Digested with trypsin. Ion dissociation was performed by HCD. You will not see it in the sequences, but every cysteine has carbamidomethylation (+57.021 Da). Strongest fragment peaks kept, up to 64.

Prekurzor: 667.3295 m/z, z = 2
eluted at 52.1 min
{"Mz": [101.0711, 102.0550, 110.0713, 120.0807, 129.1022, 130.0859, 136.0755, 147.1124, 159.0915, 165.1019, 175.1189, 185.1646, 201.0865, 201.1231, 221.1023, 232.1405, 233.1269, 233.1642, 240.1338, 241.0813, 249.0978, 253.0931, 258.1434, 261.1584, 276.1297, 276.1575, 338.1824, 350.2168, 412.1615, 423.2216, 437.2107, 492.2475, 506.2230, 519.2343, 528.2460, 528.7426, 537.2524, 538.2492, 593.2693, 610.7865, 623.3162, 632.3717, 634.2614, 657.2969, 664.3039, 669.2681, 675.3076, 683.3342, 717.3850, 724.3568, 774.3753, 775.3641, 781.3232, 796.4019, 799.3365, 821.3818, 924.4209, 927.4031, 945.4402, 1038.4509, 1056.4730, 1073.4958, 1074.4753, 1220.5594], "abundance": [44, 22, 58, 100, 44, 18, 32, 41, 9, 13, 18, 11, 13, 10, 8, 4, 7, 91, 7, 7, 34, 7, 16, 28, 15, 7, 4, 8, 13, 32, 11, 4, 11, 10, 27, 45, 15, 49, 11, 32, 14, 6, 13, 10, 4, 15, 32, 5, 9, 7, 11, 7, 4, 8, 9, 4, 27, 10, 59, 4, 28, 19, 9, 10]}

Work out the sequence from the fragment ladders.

A precursor at m/z 667.3295 with charge 2+ means a neutral mass of 1332.644 Da.

Series: y; read from: C-terminus; start: water plus a proton (19.018):
y1 147.1124: +128.0946 = K
y2 276.1575: +129.0451 = E
y3 423.2216: +147.0641 = F
y4 538.2492: +115.0276 = a gap consistent with D
y5 675.3076: +137.0584 = H
y6 774.3753: +99.0677 = V
y8 945.4402: +171.0649 = possibly G + N (order not shown)
y9 1073.4958: +128.0556 = Q
y10 1220.5594: +147.0636 = F
Last y -> MH+ (whole peptide): 113.09 = L/I

The b ladder begins at 1.007 (a proton) and is read from the N-terminus:
b2 261.1584: +260.1511 = possibly F + L/I (order not shown)
b? 796.4019: +535.2435 = an unresolved gap

Partial sequence: LFQ[171.0649 Da]VH[115.0276 Da]FEK. L = Leu or Ile.

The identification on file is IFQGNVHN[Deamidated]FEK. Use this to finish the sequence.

Gap 171.0649 -> GN (171.064)
Gap 115.0276 -> N[Deamidated] (115.027)
The peptide's calculated mass is 1332.646 Da.

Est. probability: 99%
Ions assigned:
immonium Q	101.0711
immonium E	102.0550
immonium H	110.0713
immonium F	120.0807
y1-H2O	129.1022
y1-NH3	130.0859
y1	147.1124
a2	233.1642
int. HN[Deamidated]	253.0931
y2-H2O	258.1434
b2	261.1584
y2	276.1575
y3	423.2216
y9-H2O²⁺	528.2460
y9-NH3²⁺	528.7426
y9²⁺	537.2524
y4	538.2492
y10²⁺	610.7865
y5-H2O	657.2969
y5	675.3076
y6	774.3753
b7	796.4019
y8	945.4402
y9-NH3	1056.4730
y9	1073.4958
y10	1220.5594